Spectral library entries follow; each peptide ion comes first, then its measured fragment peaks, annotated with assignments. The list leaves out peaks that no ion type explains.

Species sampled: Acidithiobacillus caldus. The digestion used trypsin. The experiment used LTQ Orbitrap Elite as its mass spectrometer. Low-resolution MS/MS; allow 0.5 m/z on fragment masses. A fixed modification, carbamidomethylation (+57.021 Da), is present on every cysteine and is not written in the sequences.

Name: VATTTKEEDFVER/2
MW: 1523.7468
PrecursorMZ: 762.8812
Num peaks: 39
272.0 3 b3+
304.1 6 y2+
355.1 4 b4-H2O+
373.2 3 b4+
403.2 3 y3+
456.2 9 b5-H2O+
474.3 5 b5+
550.3 80 y4+
551.3 14 y4+ 13C
576.8 10 y9++
627.3 15 y10++
647.3 7 y5-H2O+
665.3 15 y5+
677.8 50 y11++
713.4 26 b7-H2O+ or y12++
731.4 25 b7+
754.4 100 p-H2O++
794.3 28 y6+
860.4 7 b8+
861.4 3 b8+ 13C
905.4 7 y7-H2O+
923.4 78 y7+
924.4 30 y7+ 13C
947.5 3 a9+
957.5 4 b9-H2O+
975.5 49 b9+
976.4 22 b9+ 13C
1051.5 41 y8+
1052.5 21 y8+ 13C
1122.5 3 b10+
1134.5 4 y9-H2O+
1152.5 22 y9+
1153.7 15 y9+ 13C
1221.6 4 b11+
1253.6 8 y10+
1254.6 7 y10+ 13C
1350.7 6 b12+
1354.6 4 y11+
1355.7 3 y11+ 13C
How sure: high

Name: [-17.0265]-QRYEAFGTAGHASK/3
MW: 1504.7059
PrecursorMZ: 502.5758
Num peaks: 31
234.1 9 y2+
285.6 11 y6++
305.2 10 y3+
336.1 8 y7++
355.6 23 y8-H2O++
364.7 14 y8++
429.2 12 y9-H2O++
438.2 11 y9++
481.2 23 y5-H2O+
496.6 100 p-H2O+++
532.3 38 a4+ or b10++
560.3 15 b4+
561.3 6 b4+ 13C
570.3 41 y6+
571.3 12 y6+ 13C
601.3 8 b11++
631.3 67 b5+
632.3 25 b5+ 13C
636.8 10 b12++
671.3 23 y7+
680.4 10 b13++
710.4 20 y8-H2O+
728.4 33 y8+
729.4 9 y8+ 13C
778.4 32 b6+
779.3 16 b6+ 13C
835.4 10 b7+
875.5 3 y9+
918.4 6 b8-H2O+
936.6 4 b8+
937.4 2 b8+ 13C
How sure: high

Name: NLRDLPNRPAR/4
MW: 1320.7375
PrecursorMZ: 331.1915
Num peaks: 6
200.1 5 a2+
237.7 10 y6+++
306.6 25 b5++
355.7 100 y6++ or b6++
365.6 24 y9+++
612.3 1 b5+
How sure: high

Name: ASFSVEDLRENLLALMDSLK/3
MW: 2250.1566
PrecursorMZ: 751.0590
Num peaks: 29
347.4 5 y3+
365.2 3 a4+
393.2 5 b4+
444.3 3 y4-H2O+
462.3 13 y4+
463.3 4 y4+ 13C
474.3 9 b5-H2O+
492.3 5 b5+
593.4 45 y5+
594.4 12 y5+ 13C
624.9 19 b11++
672.4 27 b12-H2O++
681.4 91 b12++
706.5 53 y6+
738.0 71 b13++
773.5 42 b14++
777.5 100 y7+
778.5 34 y7+ 13C
816.0 22 y14++
830.1 34 b15++
880.6 65 y15++
890.6 63 y8+
891.6 36 y8+ 13C
895.6 19 b16++
953.1 11 b17++
973.6 30 y17++
1047.1 18 y18++
1053.0 9 b19++
1361.8 3 b12+
How sure: high

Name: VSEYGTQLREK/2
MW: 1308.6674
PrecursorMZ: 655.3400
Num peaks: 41
258.1 4 y2-H2O+
276.1 5 y2+
298.1 25 b3-H2O+
316.1 7 b3+
414.2 5 y3-H2O+
416.3 5 y7++
432.3 36 y3+
433.2 4 y3+ 13C
451.2 13 a4+
488.8 7 y8-H2O++
497.8 87 y8++
545.4 39 y4+
546.4 7 y4+ 13C
562.3 58 y9++
605.9 98 y10++
619.3 11 b6-H2O+
637.4 24 b6+
646.4 100 p-H2O++
673.4 25 y5+
674.4 9 y5+ 13C
747.4 7 b7-H2O+
756.5 6 y6-H2O+
774.5 40 y6+
775.5 9 y6+ 13C
813.5 16 y7-H2O+
831.5 85 y7+
832.6 30 y7+ 13C
860.4 4 b8-H2O+
878.5 4 b8+
976.6 3 y8-H2O+
977.5 9 y8-NH3+
978.5 4 y8-NH3+ 13C
994.6 46 y8+
995.6 26 y8+ 13C
1034.6 19 b9+
1035.6 9 b9+ 13C
1105.7 3 y9-H2O+
1123.6 16 y9+
1124.6 14 y9+ 13C
1163.6 31 b10+
1164.6 13 b10+ 13C
How sure: high

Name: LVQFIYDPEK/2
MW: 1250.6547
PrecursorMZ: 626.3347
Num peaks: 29
185.1 6 a2+
213.1 9 b2+
276.2 2 y2+
341.2 27 b3+
373.2 28 y3+
374.2 3 y3+ 13C
460.3 3 a4+
488.2 81 y4+
489.2 9 y4+ 13C
511.2 50 y8-H2O++
520.3 55 y8++
601.4 51 b5+
602.4 9 b5+ 13C
617.3 9 p-H2O++
651.3 70 y5+
652.3 15 y5+ 13C
764.4 81 y6+
765.4 22 y6+ 13C
879.5 20 b7+
880.6 6 b7+ 13C
911.5 100 y7+
912.5 32 y7+ 13C
976.5 1 b8+
1021.5 3 y8-H2O+
1022.5 7 y8-NH3+
1023.6 2 y8-NH3+ 13C
1039.5 50 y8+
1040.5 15 y8+ 13C
1105.6 2 b9+
How sure: high